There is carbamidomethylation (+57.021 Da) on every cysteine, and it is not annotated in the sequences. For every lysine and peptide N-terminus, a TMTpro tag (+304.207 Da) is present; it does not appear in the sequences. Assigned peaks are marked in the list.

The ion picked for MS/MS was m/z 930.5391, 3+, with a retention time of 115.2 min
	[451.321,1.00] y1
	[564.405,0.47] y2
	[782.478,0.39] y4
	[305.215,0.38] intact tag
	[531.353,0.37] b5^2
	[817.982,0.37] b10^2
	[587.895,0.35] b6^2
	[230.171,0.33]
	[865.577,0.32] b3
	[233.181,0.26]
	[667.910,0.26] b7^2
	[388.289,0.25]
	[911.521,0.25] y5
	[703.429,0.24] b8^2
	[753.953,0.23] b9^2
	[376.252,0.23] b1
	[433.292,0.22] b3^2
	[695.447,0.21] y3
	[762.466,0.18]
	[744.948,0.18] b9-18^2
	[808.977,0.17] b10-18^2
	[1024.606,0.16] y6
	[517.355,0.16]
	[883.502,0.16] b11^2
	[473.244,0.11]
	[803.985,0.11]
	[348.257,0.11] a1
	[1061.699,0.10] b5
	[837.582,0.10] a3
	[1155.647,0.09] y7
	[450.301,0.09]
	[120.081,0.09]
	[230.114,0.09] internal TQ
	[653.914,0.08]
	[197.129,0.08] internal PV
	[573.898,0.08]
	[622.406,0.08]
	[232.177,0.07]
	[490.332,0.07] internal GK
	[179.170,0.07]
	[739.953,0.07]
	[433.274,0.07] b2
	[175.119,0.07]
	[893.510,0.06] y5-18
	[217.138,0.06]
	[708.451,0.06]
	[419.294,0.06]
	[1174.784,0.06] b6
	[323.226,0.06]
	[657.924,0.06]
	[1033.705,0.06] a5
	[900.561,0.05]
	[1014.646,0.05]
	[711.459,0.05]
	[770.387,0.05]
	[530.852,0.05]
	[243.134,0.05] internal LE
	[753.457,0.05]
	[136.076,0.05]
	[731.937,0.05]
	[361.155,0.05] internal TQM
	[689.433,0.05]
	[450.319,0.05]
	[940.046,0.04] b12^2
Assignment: AGKPVICATQMLESMIK
How sure: near certain, 99%
Calculated mass: 2788.5835 Da; Error: +4.3 ppm; Share of listed intensity explained: 71%; Bonds covered: 15 of 16; Measured neutral mass: 2788.595 Da

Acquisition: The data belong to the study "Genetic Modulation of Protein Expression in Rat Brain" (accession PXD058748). The sample was sourced from Rattus norvegicus. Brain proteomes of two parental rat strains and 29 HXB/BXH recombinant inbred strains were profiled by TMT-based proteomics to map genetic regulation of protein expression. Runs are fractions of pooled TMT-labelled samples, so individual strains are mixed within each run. Sample details: material: whole brain. The proteins had been digested by trypsin. MS instrument: Orbitrap Fusion | fragmentation: HCD.